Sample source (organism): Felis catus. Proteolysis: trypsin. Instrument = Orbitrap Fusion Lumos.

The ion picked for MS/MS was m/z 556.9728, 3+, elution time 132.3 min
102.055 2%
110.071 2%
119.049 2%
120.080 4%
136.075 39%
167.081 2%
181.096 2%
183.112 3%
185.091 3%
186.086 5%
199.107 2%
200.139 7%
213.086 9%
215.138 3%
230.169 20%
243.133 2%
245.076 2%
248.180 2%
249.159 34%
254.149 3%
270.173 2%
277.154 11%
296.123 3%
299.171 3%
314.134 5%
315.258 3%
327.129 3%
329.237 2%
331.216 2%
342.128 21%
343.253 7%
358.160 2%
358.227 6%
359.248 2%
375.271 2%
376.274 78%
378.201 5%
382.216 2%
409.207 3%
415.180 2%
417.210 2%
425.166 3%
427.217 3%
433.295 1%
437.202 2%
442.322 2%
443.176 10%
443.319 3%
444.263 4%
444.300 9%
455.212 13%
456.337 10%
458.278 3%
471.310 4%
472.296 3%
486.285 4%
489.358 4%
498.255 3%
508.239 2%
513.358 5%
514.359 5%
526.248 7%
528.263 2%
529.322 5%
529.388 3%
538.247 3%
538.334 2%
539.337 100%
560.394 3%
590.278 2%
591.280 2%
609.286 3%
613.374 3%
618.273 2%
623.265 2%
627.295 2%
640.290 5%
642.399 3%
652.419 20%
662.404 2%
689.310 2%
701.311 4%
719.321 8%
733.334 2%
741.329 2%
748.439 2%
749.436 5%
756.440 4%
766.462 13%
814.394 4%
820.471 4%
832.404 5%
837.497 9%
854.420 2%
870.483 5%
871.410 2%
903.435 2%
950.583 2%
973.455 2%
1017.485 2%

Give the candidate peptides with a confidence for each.
YITPDELANLYK(tmt), probability 99%

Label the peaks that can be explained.
y2 (539.337), y1 (376.274), Imm-Y (136.075), a2 (249.159), internal-PDE (342.128), y3 (652.419), intact tag (230.169), internal-PDEL (455.212), y4 (766.462), b2 (277.154), internal-TPDE (443.176), internal-PD (213.086), y5 (837.497), b6 (719.321), internal-PDELA (526.248), internal-TPD (314.134), internal-AN (186.086), b3 (378.201), b7 (832.404), internal-PDELAN (640.290), y4-NH3 (749.436), y5-NH3 (820.471), b6-H2O (701.311), b7-H2O (814.394), internal-ITPD (427.217), internal-PD-CO (185.091), internal-IT (215.138), internal-LAN (299.171), internal-TPD-H2O (296.123), y2²⁺ (270.173), y6 (950.583), Imm-E (102.055), internal-DEL (358.160), b8 (903.435), internal-TP (199.107), y1-NH3 (359.248), internal-DE (245.076), internal-TP-H2O (181.096), b5 (590.278), internal-EL (243.133), b9 (1017.485)

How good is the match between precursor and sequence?
Compared with the calculated m/z (556.9731), the error amounts to -0.5 ppm.

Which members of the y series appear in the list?
y1, y2, y3, y4, y5 and y6.

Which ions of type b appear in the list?
b2, b3, b5, b6, b7, b8 and b9.

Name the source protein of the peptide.
phosphopyruvate hydratase (ENO1, A0ABI8AHC4), residues 270 to 281.